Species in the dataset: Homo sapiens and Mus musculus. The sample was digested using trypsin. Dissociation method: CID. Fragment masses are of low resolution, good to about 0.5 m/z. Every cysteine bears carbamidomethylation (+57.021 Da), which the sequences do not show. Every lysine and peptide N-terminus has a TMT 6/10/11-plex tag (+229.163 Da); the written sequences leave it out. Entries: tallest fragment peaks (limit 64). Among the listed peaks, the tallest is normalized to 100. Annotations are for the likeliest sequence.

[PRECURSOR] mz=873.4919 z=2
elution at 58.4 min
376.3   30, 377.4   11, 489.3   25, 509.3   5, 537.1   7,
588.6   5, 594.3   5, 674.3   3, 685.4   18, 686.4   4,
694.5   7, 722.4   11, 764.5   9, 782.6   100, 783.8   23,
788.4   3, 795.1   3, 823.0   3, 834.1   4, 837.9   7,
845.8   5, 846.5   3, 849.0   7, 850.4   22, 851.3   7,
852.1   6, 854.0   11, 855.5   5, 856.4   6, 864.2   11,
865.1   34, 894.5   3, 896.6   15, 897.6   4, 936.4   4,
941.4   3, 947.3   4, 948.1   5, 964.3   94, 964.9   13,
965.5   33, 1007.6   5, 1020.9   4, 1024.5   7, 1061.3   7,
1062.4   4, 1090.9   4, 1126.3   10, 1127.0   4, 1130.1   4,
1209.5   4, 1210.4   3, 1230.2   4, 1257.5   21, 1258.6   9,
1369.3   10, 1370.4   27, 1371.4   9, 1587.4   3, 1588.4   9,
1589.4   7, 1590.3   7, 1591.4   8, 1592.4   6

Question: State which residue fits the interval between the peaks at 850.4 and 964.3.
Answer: The distance between the peaks is 113.9, which fits the residue mass of asparagine (N), 114.0.

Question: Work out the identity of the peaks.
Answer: [(376.3, "y1"), (489.3, "y2"), (509.3, "a2"), (537.1, "b2"), (588.6, "y3"), (594.3, "b3"), (685.4, "y4"), (686.4, "y4+i"), (694.5, "a4"), (722.4, "b4"), (764.5, "y5-H2O"), (782.6, "y5"), (850.4, "b5"), (851.3, "b5+i"), (864.2, "prec-H2O^2"), (896.6, "y6"), (897.6, "y6+i"), (936.4, "a6"), (947.3, "b6-NH3"), (964.3, "b6"), (1007.6, "y7-NH3"), (1024.5, "y7"), (1061.3, "b7"), (1062.4, "b7+i"), (1257.5, "b9"), (1258.6, "b9+i")]

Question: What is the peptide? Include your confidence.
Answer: FCGQQNPPVIK (99%)

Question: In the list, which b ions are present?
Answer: b2, b3, b4, b5, b6, b7 and b9.